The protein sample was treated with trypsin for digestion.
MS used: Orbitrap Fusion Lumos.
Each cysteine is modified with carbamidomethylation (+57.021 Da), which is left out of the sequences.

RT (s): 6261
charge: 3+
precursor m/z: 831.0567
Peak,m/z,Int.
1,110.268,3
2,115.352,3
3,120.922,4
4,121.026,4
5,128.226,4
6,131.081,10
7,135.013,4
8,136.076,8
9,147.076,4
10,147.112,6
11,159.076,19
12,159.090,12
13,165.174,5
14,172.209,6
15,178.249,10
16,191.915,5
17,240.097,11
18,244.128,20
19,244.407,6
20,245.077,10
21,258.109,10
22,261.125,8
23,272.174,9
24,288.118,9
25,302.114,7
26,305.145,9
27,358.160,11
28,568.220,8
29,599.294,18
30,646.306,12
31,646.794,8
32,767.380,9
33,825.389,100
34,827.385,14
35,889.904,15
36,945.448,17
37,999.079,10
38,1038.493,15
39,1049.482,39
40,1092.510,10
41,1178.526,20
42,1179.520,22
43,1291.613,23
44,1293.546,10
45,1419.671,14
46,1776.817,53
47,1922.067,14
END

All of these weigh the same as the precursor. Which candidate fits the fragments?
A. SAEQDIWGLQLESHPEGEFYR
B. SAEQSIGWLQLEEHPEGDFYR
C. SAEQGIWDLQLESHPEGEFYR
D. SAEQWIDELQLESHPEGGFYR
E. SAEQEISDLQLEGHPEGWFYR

Result: D, SAEQWIDELQLESHPEGGFYR.

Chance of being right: 99%
Interpreted peaks:
131.081: a2
136.076: Y immonium
159.076: b2
159.090: W immonium
240.097: int(EQ-H2O)
245.077: int(DE)
258.109: int(EQ)
288.118: b3
358.160: int(IDE)
599.294: y5
646.306: y11 2+
825.389: y7
945.448: y16 2+
1038.493: y17 2+
1049.482: y9
1178.526: y10
1179.520: y10 isotope
1291.613: y11
1419.671: y12
1776.817: y15